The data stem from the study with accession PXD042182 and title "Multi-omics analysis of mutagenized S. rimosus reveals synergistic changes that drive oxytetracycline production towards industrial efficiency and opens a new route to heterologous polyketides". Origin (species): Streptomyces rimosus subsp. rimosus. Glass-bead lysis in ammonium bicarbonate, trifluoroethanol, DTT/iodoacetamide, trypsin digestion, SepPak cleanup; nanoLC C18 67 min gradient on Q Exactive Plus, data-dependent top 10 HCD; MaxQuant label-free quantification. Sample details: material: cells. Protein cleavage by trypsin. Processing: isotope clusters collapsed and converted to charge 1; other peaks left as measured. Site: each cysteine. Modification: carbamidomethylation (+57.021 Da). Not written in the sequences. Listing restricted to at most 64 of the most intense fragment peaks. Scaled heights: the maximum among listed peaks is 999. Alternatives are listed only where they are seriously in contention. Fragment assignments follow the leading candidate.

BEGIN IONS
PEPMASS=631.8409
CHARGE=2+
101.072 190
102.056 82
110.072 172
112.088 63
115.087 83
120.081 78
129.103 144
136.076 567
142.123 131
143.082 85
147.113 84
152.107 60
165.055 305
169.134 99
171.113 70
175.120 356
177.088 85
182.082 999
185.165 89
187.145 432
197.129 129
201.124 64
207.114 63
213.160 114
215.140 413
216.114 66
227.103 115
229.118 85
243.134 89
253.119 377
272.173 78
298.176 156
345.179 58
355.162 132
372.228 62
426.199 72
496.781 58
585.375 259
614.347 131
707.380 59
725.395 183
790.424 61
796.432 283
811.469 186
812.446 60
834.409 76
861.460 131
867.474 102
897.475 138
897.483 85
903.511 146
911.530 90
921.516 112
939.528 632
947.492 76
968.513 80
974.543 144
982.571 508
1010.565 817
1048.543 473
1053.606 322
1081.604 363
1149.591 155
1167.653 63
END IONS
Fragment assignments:
mz,ion
101.07,imm Q
102.06,imm E
112.09,imm R-NH3
115.09,internal AA-CO
136.08,imm Y
143.08,internal AA
182.08,y1
187.15,a2
197.13,b2-H2O
215.14,b2
227.10,internal PE
253.12,y2
298.18,b3-H2O
355.16,internal PEQ
426.20,internal PEQA
496.78,b9-H2O^2
585.38,b5
811.47,b7
834.41,y7
911.53,a8
921.52,b8-H2O
939.53,b8
947.49,y8
982.57,a9
1010.57,b9
1048.54,y9
1053.61,a10
1081.60,b10
1149.59,y10
Potential peptides:
  LTTLRPEQAAY (confidence 99%)
PTMs: none
Molecular formula: C56H91N15O18
Error: +0.5 ppm
Share of listed intensity explained: 67%
Protein's organism: Streptomyces rimosus
Precursor neutral mass: 1261.667 Da